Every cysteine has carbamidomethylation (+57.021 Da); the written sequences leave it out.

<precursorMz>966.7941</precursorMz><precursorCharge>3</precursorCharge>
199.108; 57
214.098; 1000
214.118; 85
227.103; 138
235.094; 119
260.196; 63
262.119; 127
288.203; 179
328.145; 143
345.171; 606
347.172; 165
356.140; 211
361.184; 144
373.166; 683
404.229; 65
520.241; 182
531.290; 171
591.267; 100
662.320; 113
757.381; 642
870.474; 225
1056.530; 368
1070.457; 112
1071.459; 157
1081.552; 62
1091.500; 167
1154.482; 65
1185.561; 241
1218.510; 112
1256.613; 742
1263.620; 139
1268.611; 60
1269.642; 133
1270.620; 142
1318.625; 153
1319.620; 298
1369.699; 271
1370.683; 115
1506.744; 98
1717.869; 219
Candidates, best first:
#1 WWFAQLSDFPNHIAEGELPEAVADR (0.90)
Calculated mass: 2897.3773 Da
Precursor error: -5.8 ppm
Intensity explained: 59%
Bond coverage: 13 of 24
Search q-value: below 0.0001
Measured neutral mass: 2897.360 Da
Fragment ions: 199.108 internal PE-CO; 227.103 internal PE; 345.171 a2; 347.172 internal FAQ; 361.184 y3; 373.166 b2; 520.241 b3; 531.290 y5; 591.267 b4; 757.381 y7; 870.474 y8; 1056.530 y10; 1185.561 y11; 1256.613 y12; 1263.620 y23 2+; 1369.699 y13; 1506.744 y14; 1717.869 y16
Further peaks fit a co-eluting peptide: GDFDHVAEQAFFNVGGISDVEEQWAK/3 at m/z 965.78, with 404.229 y3; 1070.457 b10; 1091.500 y9; 1318.625 y12

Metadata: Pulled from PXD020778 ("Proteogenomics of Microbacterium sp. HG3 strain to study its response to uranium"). The sample was taken from Microbacterium sp. Conditions of this sample: strain: HG3. The proteins underwent trypsin digestion. Analysis was carried out on Q Exactive HF.